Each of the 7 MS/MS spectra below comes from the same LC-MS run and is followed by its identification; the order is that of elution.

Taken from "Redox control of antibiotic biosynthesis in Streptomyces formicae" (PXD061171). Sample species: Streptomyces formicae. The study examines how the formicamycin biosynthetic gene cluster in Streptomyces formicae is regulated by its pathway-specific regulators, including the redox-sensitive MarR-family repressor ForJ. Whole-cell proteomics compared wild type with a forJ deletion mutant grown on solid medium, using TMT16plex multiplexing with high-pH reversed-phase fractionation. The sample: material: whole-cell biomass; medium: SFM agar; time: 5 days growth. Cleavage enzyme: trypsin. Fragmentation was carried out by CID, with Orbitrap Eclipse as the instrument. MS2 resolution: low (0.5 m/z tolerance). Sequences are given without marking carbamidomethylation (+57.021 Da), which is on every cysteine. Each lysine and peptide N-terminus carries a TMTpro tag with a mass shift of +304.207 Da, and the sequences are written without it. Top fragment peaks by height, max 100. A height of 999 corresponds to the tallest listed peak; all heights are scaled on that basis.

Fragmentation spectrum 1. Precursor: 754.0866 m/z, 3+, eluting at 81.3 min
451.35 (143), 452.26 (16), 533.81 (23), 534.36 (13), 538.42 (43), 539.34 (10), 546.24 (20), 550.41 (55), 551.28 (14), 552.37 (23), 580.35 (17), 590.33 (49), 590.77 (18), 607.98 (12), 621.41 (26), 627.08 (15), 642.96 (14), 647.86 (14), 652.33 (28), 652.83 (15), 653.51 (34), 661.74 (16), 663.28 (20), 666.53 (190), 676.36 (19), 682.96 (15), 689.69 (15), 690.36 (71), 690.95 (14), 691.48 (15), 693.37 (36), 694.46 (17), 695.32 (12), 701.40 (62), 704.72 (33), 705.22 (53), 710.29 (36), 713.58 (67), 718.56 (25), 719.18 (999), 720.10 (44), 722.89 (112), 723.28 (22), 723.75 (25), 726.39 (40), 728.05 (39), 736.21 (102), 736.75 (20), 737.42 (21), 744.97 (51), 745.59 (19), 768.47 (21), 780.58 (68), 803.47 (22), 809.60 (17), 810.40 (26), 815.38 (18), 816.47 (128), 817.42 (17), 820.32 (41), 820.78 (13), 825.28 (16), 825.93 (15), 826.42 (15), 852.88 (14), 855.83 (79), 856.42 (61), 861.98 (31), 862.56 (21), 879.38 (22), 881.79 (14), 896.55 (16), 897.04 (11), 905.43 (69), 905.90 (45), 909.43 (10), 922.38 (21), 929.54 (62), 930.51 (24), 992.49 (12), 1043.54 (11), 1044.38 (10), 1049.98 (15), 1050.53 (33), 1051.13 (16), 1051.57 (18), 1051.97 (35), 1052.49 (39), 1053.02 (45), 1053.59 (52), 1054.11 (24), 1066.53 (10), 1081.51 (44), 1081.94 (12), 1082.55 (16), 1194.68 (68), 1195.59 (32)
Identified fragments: 451.35: y1 +K; 538.42: y2 +S; 701.40: y3 +Y; 816.47: y4 +D; 929.54: y5 +I; 590.33: y7++ +LH; 810.40: b4; 1081.51: b7 +VGD; 1194.68: b8 +L; 666.53: b9++ +H; 722.89: b10++ +I; 780.58: b11++ +D; 861.98: b12++ +Y; 452.26: y1 13C; 539.34: y2 13C; 817.42: y4 13C; 930.51: y5 13C; 1195.59: b8 13C
Best hit: YTLQVGDLHIDYSK - almost certain
Chemical formula: C91[13C]14H164N20[15N]4O30; Protein's organism: Streptomyces formicae; Observed mass: 2259.238 Da; Order not fixed by the main ion series: Y1-Q4, V5-D7

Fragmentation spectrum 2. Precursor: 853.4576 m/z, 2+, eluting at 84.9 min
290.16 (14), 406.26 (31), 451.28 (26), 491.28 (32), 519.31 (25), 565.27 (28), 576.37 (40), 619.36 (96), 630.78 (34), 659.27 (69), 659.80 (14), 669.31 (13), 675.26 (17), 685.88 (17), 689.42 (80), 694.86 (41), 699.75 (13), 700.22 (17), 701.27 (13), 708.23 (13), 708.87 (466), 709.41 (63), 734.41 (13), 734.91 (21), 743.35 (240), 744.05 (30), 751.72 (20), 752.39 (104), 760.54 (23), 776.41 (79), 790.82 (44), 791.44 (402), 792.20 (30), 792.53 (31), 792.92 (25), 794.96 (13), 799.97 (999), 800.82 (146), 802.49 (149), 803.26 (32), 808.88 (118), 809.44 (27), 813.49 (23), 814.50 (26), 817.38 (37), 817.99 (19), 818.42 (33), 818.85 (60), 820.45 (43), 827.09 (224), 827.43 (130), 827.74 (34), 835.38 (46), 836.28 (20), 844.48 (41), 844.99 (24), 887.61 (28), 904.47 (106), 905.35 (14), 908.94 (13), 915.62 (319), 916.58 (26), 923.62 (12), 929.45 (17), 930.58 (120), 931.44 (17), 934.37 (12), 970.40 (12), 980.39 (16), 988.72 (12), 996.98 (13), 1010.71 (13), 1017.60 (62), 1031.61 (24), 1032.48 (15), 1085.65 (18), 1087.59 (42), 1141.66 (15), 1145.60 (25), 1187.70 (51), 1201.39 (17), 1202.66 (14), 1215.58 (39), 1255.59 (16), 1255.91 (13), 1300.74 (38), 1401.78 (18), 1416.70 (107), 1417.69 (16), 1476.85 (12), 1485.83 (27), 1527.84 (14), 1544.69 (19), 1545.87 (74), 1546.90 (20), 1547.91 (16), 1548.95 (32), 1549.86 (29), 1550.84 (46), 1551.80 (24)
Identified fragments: 776.41: y8; 1087.59: y11 +PTI; 1215.58: y13 +GA; 491.28: b1 +W; 619.36: b3 +GA; 817.38: b5 +PT; 930.58: b6 +I; 1031.61: b7 +T; 1145.60: b8 +N; 1416.70: b11 +DGV; 1300.74: b10-NH3; 1485.83: b12-H2O; 844.48: parent-H2O++; 931.44: b6 13C; 1032.48: b7 13C; 1417.69: b11 13C
Best hit: WGAPTITNDGVSIA - highly likely
Chemical formula: C70[13C]7H121N17[15N]2O24; Observed mass: 1704.901 Da; Order not fixed by the main ion series: G2-A3, P4-T5, D9-V11, S12-A14

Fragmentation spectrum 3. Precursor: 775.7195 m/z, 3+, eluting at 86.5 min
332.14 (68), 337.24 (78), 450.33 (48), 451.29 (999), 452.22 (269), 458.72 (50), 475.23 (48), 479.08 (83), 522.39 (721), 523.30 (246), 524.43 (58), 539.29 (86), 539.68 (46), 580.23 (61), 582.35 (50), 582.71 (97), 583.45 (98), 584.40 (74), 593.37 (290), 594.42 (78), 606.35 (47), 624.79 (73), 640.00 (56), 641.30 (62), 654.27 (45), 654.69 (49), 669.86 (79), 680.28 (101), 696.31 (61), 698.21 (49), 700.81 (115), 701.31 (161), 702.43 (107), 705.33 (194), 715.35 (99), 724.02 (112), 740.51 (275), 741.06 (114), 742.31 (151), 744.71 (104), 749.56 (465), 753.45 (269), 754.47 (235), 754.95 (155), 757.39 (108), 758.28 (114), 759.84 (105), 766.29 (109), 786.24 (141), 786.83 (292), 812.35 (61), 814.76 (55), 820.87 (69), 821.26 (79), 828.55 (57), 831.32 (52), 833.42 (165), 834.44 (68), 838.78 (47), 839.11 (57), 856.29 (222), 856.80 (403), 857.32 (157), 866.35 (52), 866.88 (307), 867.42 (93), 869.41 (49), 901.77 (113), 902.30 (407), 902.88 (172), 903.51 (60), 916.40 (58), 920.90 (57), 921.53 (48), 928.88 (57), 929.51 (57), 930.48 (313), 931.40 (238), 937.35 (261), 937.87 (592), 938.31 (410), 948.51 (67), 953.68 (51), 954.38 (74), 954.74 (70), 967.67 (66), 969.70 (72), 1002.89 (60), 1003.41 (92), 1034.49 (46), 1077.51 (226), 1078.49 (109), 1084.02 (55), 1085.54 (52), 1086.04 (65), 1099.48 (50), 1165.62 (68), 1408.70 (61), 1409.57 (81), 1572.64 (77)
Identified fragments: 451.29: y1 +K; 522.39: y2 +A; 593.37: y3 +A; 753.45: y4 +C; 916.40: y5 +Y; 458.72: y5++; 831.32: b4; 930.48: b5 +V; 1077.51: b6 +F; 539.29: b6++; 582.71: b7++ +S; 1408.70: b9 +DE; 705.33: b9++; 786.83: b10++ +Y; 866.88: b11++ +C; 902.30: b12++ +A; 937.87: b13++ +A; 452.22: y1 13C; 523.30: y2 13C; 594.42: y3 13C; 931.40: b5 13C; 1078.49: b6 13C
Best hit: YFDTVFSDEYCAAK with an M+1 precursor - almost certain
Chemical formula: C94[13C]14H156N18[15N]4O32S; Protein's organism: Streptomyces formicae; Observed mass: 2324.137 Da (M+1 peak); Order not fixed by the main ion series: Y1-T4, D8-E9

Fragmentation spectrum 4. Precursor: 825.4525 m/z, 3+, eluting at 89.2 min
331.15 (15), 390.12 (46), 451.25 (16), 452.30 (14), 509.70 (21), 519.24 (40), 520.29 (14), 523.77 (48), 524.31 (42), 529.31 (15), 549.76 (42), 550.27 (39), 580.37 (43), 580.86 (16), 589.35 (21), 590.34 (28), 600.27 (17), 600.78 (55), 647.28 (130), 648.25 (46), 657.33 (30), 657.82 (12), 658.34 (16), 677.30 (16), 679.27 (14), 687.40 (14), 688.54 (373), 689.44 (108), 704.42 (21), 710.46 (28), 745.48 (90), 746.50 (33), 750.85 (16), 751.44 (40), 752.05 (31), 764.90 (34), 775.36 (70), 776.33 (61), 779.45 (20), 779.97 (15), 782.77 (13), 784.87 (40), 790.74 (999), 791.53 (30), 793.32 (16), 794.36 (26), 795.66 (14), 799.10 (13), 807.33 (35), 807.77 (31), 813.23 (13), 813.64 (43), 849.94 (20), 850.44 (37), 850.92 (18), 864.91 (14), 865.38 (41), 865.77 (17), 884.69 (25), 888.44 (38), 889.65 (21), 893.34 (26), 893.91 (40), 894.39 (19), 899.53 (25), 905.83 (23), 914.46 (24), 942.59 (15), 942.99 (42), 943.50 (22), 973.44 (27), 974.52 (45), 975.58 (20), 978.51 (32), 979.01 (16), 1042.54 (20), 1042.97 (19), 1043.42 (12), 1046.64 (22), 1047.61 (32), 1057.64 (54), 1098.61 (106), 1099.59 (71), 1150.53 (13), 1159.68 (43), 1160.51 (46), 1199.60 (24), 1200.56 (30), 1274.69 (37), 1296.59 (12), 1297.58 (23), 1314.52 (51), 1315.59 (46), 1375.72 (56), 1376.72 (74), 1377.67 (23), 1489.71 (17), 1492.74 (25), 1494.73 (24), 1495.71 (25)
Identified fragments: 390.12: y3 +SQR; 519.24: y4 +E; 590.34: y5 +A; 647.28: y6 +G; 775.36: y7 +Q; 888.44: y8 +L; 1098.61: y10 +PL; 549.76: y10++; 1199.60: y11 +T; 589.35: b3 +VNA; 745.48: b5 +VG; 899.53: b7 +PG; 1046.64: b8 +F; 1159.68: b9 +I; 1274.69: b10 +D; 1375.72: b11 +T; 688.54: b11++; 849.94: b14++ +PLL; 1042.54: b18++; 520.29: y4 13C; 648.25: y6 13C; 746.50: b5 13C; 1099.59: y10 13C
Best hit: VNAVGPGFIDTPLLQGAESQR with an M+1 precursor - almost certain
Chemical formula: C103[13C]7H178N28[15N]2O34; Protein's organism: Streptomyces formicae; Observed mass: 2473.336 Da (M+1 peak); Order not fixed by the main ion series: V1-A3, V4-G5, P6-G7, P12-L13, S19-R21

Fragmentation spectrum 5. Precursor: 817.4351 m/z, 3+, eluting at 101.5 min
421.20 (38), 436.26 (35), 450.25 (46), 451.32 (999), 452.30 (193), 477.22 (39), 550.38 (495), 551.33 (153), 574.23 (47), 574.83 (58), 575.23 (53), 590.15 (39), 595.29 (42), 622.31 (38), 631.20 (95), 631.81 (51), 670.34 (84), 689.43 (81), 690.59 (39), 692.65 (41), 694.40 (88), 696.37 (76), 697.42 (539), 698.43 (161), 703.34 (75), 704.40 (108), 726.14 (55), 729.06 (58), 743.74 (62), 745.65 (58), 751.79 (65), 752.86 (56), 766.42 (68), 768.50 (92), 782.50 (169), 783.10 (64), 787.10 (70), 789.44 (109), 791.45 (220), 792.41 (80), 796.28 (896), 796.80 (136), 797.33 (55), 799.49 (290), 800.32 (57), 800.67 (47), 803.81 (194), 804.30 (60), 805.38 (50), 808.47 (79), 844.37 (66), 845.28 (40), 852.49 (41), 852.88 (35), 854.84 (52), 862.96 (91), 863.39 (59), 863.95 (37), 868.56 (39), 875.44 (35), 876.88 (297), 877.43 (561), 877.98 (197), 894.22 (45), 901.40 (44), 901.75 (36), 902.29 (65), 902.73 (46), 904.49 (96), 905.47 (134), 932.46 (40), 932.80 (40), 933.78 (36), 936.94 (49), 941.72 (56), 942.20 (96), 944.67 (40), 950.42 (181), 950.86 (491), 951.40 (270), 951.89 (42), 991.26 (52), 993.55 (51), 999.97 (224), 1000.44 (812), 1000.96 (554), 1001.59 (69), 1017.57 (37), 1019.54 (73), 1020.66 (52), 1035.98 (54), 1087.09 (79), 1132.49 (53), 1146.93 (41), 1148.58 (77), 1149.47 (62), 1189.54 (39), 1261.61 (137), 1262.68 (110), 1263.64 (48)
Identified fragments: 451.32: y1 +K; 550.38: y2 +V; 697.42: y3 +F; 436.26: b1 +M; 791.45: b5; 904.49: b6 +L; 1019.54: b7 +D; 1148.58: b8 +E; 1261.61: b9 +L; 631.20: b9++; 803.81: b13++; 876.88: b14++ +F; 950.86: b15++ +F; 1000.44: b16++ +V; 452.30: y1 13C; 551.33: y2 13C; 698.43: y3 13C; 792.41: b5 13C; 1020.66: b7 13C; 1149.47: b8 13C; 1262.68: b9 13C
Best hit: MGQAVLDELGDDGFFVK with an M+1 precursor - highly likely
Chemical formula: C98[13C]14H175N21[15N]4O33S; Protein's organism: Streptomyces formicae; Observed mass: 2449.283 Da (M+1 peak); Order not fixed by the main ion series: G2-V5, G10-G13

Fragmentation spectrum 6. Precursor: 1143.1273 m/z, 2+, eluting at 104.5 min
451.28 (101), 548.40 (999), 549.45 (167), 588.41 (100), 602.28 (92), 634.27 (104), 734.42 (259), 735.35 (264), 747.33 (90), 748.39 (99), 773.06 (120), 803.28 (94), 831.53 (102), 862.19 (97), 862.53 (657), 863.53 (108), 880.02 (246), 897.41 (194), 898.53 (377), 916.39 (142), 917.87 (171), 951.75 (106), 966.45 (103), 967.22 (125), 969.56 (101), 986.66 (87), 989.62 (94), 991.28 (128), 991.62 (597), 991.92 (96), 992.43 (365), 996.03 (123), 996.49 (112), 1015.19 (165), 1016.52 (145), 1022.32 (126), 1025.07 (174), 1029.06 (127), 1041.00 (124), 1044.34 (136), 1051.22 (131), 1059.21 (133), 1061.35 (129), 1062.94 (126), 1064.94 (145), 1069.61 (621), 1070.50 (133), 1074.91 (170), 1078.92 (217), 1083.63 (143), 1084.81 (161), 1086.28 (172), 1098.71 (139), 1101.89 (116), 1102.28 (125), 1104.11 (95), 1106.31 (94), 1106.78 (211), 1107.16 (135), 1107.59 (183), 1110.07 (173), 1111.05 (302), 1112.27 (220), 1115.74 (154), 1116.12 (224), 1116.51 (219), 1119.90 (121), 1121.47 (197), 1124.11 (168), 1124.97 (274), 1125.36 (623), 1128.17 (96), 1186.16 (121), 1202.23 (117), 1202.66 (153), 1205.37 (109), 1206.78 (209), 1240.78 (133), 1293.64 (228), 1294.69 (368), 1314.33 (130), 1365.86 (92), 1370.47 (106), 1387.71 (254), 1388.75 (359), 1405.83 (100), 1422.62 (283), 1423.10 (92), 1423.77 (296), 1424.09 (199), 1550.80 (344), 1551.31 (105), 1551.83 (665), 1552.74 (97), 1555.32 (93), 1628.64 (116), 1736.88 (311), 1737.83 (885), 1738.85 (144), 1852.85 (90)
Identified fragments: 451.28: y1 +K; 548.40: y2 +P; 734.42: y3 +W; 897.41: y4 +Y; 1083.63: y5 +W; 1293.64: y7 +PL; 1422.62: y8 +E; 634.27: b3 +ESL; 747.33: b4 +L; 862.53: b5 +D; 991.62: b6 +E; 1387.71: b9 +PLW; 1550.80: b10 +Y; 1736.88: b11 +W; 549.45: y2 13C; 863.53: b5 13C
Best hit: ESLLDEPLWYWPK with an M+1 precursor - almost certain
Chemical formula: C98[13C]14H164N18[15N]4O28; Protein's organism: Streptomyces formicae; Observed mass: 2284.240 Da (M+1 peak); Order not fixed by the main ion series: E1-L3, P7-L8

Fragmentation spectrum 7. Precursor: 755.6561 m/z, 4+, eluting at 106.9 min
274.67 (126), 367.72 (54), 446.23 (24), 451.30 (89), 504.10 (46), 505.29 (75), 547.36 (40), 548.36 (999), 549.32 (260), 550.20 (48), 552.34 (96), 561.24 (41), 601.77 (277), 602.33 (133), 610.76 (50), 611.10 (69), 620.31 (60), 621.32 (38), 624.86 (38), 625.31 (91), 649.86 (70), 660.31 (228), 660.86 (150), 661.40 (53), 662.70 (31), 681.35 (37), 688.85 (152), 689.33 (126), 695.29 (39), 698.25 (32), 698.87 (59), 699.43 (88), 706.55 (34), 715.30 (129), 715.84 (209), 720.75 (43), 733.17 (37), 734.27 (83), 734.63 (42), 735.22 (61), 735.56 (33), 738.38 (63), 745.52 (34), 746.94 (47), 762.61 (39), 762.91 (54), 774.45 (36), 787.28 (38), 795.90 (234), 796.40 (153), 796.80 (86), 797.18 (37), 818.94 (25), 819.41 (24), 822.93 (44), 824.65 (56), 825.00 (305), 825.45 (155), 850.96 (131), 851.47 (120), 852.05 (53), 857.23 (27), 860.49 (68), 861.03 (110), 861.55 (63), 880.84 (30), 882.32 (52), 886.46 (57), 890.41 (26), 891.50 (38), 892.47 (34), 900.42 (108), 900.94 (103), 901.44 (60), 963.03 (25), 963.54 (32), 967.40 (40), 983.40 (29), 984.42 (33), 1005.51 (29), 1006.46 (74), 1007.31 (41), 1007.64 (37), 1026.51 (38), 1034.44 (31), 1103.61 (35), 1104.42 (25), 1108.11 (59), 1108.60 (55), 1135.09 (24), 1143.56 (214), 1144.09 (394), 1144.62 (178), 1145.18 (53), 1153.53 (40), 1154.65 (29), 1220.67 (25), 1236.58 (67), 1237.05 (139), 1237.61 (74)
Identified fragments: 451.30: y1 +K; 548.36: y2 +P; 274.67: y2++; 734.27: y3 +W; 715.30: y9++; 850.96: y12++ +GLT; 900.42: y13++ +V; 963.54: b6; 1034.44: b7 +A; 1220.67: b9 +SV; 660.31: b10++ +V; 688.85: b11++ +G; 795.90: b13++ +LT; 1143.56: b19++; 1237.05: b20++ +W; 1103.61: b8-H2O; 549.32: y2 13C; 1104.42: b8-H2O 13C
Best hit: PLFEDGASVVGLTFDAQYAWPK - highly likely
Chemical formula: C130[13C]14H213N27[15N]4O39; Protein's organism: Streptomyces formicae; Observed mass: 3018.595 Da; Order not fixed by the main ion series: P1-G6, S8-V9, L12-T13, F14-A19